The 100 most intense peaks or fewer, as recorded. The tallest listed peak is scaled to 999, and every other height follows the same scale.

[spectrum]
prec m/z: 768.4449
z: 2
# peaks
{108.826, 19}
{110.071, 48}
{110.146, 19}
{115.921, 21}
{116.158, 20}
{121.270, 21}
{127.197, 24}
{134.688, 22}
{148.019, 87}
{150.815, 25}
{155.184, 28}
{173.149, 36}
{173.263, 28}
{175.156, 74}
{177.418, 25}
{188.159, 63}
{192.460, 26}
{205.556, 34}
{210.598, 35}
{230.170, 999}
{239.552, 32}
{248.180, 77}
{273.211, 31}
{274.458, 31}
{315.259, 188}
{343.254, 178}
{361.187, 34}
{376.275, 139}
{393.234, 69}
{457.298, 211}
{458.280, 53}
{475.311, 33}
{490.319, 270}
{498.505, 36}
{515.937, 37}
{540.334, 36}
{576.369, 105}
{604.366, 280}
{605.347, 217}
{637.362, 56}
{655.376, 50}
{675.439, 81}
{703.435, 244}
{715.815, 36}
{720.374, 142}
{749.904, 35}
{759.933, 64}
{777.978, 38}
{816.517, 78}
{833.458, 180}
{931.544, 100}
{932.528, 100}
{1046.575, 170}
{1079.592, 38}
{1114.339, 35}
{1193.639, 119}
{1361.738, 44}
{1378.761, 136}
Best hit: (tmt)-INFVIDN(deam)NK(tmt) (99%)
Modifications: a TMT 6/10/11-plex tag on the N-terminus, deamidation on N7 and a TMT 6/10/11-plex tag on K9
Calculated monoisotopic mass: 1534.8761 Da
Precursor mass error: -0.5 ppm
Matched intensity: 72%
Backbone bonds with an ion: 8 of 8
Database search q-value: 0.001
Ions assigned:
* 230.170 = whole tag
* 315.259 = a1
* 343.254 = b1
* 361.187 = int NFV
* 376.275 = y1
* 457.298 = b2
* 490.319 = y2
* 576.369 = a3
* 604.366 = b3
* 605.347 = y3
* 675.439 = a4
* 703.435 = b4
* 720.374 = y4
* 759.933 = precursor-NH3 2+
* 816.517 = b5
* 833.458 = y5
* 931.544 = b6
* 932.528 = y6
* 1046.575 = b7
* 1079.592 = y7
* 1193.639 = y8

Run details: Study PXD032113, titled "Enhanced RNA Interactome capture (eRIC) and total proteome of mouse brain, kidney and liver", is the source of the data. organism=Mus musculus. Sample conditions: strain: C57BL/6J; genotype: wild type. The digestion used trypsin. Which instrument? Orbitrap Fusion Lumos.